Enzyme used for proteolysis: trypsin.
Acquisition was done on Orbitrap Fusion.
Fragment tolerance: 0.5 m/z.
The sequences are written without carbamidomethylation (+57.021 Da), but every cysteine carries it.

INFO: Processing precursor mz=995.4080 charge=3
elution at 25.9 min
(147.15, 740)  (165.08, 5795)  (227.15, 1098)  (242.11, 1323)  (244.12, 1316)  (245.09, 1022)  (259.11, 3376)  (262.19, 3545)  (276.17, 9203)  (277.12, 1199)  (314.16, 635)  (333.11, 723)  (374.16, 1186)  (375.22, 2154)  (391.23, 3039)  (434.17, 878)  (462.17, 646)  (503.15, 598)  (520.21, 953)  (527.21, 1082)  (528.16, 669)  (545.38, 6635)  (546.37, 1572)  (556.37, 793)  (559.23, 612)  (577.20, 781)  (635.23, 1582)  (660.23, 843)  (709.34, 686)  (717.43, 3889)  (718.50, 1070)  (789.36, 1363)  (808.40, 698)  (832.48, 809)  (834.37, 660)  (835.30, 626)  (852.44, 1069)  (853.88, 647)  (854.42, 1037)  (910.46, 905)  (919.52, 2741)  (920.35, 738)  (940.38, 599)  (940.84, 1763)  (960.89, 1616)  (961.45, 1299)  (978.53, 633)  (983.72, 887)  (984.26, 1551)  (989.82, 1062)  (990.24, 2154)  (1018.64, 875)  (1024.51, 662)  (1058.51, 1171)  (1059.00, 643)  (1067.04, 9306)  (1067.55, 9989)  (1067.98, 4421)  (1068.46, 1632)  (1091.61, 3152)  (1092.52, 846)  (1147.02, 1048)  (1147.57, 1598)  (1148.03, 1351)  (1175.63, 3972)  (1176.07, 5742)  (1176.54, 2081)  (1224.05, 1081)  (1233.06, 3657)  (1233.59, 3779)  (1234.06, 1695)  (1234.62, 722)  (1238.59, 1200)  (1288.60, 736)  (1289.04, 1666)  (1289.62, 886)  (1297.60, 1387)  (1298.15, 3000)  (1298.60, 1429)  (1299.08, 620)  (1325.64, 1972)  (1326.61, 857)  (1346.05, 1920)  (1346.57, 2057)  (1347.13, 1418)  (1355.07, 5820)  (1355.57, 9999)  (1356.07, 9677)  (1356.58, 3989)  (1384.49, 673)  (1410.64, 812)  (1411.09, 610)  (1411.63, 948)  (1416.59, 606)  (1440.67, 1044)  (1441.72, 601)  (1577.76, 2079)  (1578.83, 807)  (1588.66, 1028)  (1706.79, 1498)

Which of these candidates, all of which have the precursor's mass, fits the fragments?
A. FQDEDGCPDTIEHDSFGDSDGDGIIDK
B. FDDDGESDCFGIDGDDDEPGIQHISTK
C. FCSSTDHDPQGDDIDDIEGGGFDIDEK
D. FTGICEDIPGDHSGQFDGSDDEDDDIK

(A)
Matching b and y ions: 31 for A, 2 for B, 9 for C and 4 for D.

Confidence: almost certain, 99%
Fragment annotation: 147.15 [y1], 259.11 [b2-NH3], 262.19 [y2], 276.17 [b2], 374.16 [b3-NH3], 375.22 [y3], 391.23 [b3], 503.15 [b4-NH3], 520.21 [b4], 545.38 [y5], 546.37 [y5 M+1], 635.23 [b5], 717.43 [y7], 718.50 [y7 M+1], 789.36 [y15++], 832.48 [y8], 834.37 [b7-H2O], 852.44 [b7], 853.88 [y16++], 910.46 [y17++], 919.52 [y9], 920.35 [y9 M+1], 960.89 [y18++], 989.82 [parent-H2O+++], 1018.64 [y19++], 1024.51 [b18-H2O++], 1067.04 [y20++], 1091.61 [y11], 1092.52 [y11 M+1], 1147.02 [y21++], 1175.63 [y22++], 1224.05 [y23-H2O++], 1233.06 [y23++], 1238.59 [y12], 1288.60 [y24-H2O++], 1297.60 [y24++], 1325.64 [y13], 1326.61 [y13 M+1], 1346.05 [y25-H2O++], 1355.07 [y25++], 1440.67 [y14], 1441.72 [y14 M+1], 1577.76 [y15], 1578.83 [y15 M+1], 1706.79 [y16]